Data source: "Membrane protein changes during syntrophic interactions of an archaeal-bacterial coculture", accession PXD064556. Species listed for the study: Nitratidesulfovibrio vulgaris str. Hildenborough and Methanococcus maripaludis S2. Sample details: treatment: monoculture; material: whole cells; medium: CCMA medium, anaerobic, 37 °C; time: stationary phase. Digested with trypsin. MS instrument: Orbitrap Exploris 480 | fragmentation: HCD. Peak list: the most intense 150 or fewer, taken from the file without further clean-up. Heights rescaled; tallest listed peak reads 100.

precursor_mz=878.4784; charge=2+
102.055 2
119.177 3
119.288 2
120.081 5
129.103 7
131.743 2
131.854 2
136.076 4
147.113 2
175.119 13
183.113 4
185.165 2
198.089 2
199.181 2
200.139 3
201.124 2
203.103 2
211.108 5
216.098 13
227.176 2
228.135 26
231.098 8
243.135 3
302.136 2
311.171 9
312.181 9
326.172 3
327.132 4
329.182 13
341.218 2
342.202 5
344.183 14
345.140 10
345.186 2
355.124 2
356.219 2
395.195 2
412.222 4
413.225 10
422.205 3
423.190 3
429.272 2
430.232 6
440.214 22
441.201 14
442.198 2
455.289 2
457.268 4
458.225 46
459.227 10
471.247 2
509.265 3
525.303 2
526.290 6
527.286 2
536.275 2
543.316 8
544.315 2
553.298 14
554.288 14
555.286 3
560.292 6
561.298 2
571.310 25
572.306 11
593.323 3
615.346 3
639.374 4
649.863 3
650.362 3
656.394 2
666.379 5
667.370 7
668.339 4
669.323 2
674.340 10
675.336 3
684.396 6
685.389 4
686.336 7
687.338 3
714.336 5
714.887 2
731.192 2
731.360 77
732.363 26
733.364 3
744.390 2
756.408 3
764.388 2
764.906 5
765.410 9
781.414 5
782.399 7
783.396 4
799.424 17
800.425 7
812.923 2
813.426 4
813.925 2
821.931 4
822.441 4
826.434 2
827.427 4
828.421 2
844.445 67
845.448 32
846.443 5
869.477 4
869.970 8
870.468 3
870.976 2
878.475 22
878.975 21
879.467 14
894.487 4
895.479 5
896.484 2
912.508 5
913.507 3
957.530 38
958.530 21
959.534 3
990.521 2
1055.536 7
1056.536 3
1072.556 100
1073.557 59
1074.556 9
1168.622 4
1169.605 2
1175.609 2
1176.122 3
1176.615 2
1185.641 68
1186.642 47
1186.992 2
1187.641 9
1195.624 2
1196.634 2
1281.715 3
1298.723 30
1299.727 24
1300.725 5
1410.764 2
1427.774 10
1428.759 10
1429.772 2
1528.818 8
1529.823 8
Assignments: 102.055 immonium E, 120.081 immonium F, 175.119 y1, 198.089 internal NT-H2O, 199.181 internal LI-CO, 200.139 a2, 203.103 internal TE-CO, 211.108 b2-NH3, 216.098 internal NT, 227.176 internal LI, 228.135 b2, 231.098 internal TE, 243.135 internal EL, 311.171 b3-H2O, 312.181 y2, 326.172 internal TEL-H2O, 327.132 internal NTE-H2O, 329.182 b3, 342.202 internal LID, 344.183 internal TEL, 345.140 internal NTE, 345.186 internal TEL M+1, 356.219 internal ELI, 413.225 y3, 430.232 a4, 440.214 b4-H2O, 441.201 b4-NH3, 455.289 internal LIDI, 457.268 internal TELI, 458.225 b4, 459.227 b4 M+1, 471.247 internal ELID, 543.316 a5, 544.315 a5 M+1, 553.298 b5-H2O, 554.288 b5-NH3, 555.286 b5-NH3 M+1, 560.292 y4, 561.298 y4 M+1, 571.310 b5, 593.323 y10++, 649.863 y11++, 650.362 y11++ M+1, 666.379 b6-H2O, 667.370 b6-NH3, 674.340 y5, 684.396 b6, 714.336 y6-NH3, 731.360 y6, 732.363 y6 M+1, 733.364 y6 M+2, 764.906 y13++, 765.410 y13++ M+1, 781.414 b7-H2O, 782.399 b7-NH3, 783.396 b7-NH3 M+1, 799.424 b7, 800.425 b7 M+1, 812.923 y14-H2O++, 813.426 y14-NH3++, 813.925 y14-NH3++ M+1, 821.931 y14++, 826.434 y7-H2O, 827.427 y7-NH3, 844.445 y7, 845.448 y7 M+1, 869.477 precursor-H2O++, 869.970 precursor-NH3++, 870.468 precursor-NH3++ M+1, 870.976 precursor-NH3++ M+2, 878.475 precursor++, 878.975 precursor++ M+1, 894.487 b8-H2O, 895.479 b8-NH3, 896.484 b8-NH3 M+1, 912.508 b8, 913.507 b8 M+1, 957.530 y8, 958.530 y8 M+1, 959.534 y8 M+2, 1055.536 y9-NH3, 1056.536 y9-NH3 M+1, 1072.556 y9, 1073.557 y9 M+1, 1074.556 y9 M+2, 1168.622 y10-NH3, 1185.641 y10, 1186.642 y10 M+1, 1187.641 y10 M+2, 1298.723 y11, 1299.727 y11 M+1, 1300.725 y11 M+2, 1427.774 y12, 1528.818 y13, 1529.823 y13 M+1
Match: INTELIDIIGNFTHR
Reliability: high, 99%
PTMs: none | Chemical formula: C78H126N22O24 | Error: +6.1 ppm | Share of listed intensity explained: 87% | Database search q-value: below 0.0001 | Protein match: Methionine--tRNA ligase (metG, Q6M0E5) | Protein positions: 371-385 | Species: Methanococcus maripaludis